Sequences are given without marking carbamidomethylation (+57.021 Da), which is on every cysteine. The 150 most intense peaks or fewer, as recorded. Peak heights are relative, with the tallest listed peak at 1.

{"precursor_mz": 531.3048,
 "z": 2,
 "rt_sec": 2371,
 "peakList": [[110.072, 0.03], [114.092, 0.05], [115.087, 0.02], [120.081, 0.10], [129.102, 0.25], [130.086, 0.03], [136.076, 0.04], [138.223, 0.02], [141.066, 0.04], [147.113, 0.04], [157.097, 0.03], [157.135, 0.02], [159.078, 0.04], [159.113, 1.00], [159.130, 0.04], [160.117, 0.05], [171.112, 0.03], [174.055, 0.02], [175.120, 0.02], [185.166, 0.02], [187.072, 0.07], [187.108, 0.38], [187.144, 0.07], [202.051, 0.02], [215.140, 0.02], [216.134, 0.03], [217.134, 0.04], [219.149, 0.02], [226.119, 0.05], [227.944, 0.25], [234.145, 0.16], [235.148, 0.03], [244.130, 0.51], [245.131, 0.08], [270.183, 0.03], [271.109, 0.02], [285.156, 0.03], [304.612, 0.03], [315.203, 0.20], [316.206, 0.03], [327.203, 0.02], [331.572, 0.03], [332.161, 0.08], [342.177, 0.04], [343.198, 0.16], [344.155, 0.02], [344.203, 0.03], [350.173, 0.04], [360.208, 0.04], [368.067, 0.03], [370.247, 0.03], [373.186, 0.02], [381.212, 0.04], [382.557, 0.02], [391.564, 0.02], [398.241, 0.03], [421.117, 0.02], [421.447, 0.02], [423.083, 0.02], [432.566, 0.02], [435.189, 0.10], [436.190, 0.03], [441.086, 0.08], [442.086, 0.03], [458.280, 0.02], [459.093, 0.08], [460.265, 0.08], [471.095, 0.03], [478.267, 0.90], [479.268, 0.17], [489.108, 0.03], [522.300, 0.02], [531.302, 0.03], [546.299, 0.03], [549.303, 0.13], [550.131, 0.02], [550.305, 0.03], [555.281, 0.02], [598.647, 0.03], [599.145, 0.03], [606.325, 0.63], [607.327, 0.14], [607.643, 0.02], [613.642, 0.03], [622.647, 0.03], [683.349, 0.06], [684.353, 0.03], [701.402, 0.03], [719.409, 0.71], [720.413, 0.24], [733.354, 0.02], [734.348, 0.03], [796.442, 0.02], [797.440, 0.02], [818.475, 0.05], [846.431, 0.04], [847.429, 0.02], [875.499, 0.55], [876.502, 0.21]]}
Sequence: SVGVIGAPFSK (prob. 99%)
Modified residues: none
Calculated monoisotopic mass: 1060.5917 Da
Precursor mass error: +3.2 ppm
Intensity explained: 77%
Cleavages seen: 9 of 10
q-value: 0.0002
Organism: Heterocephalus glaber
Observed mass: 1060.595 Da
Stretches of unproven order: S1-V2
Interpreted peaks: 120.081 (F immonium); 129.102 (y1-H2O); 130.086 (y1-NH3); 147.113 (y1); 157.097 (int. VG); 159.113 (a2); 160.117 (a2 isotope); 171.112 (int. IG); 187.108 (b2); 216.134 (a3); 217.134 (int. PF-CO); 226.119 (b3-H2O); 234.145 (y2); 235.148 (y2 isotope); 244.130 (b3); 245.131 (int. PF); 270.183 (int. GVI); 315.203 (a4); 316.206 (a4 isotope); 327.203 (int. GVIG); 332.161 (int. PFS); 343.198 (b4); 344.203 (b4 isotope); 360.208 (y7++); 373.186 (int. GAPF); 381.212 (y3); 478.267 (y4); 479.268 (y4 isotope); 522.300 (parent-H2O++); 531.302 (parent++); 549.303 (y5); 550.305 (y5 isotope); 606.325 (y6); 607.327 (y6 isotope); 701.402 (y7-H2O); 719.409 (y7); 720.413 (y7 isotope); 818.475 (y8); 875.499 (y9); 876.502 (y9 isotope)

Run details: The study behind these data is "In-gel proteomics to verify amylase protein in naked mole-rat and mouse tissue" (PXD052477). The study covers Mus musculus and Heterocephalus glaber. The study asks how naked mole-rat hearts handle glycogen under anoxia and whether amylase protein is present in naked mole-rat and mouse organs. Heart, liver and brain homogenates from both species were separated by SDS-PAGE, and bands in the expected amylase size ranges were excised and analysed by proteomics to verify amylase. Sample details: extract: in-gel tryptic digest. Enzyme: trypsin. Fragmentation was carried out by HCD, with Orbitrap Exploris 480 as the instrument.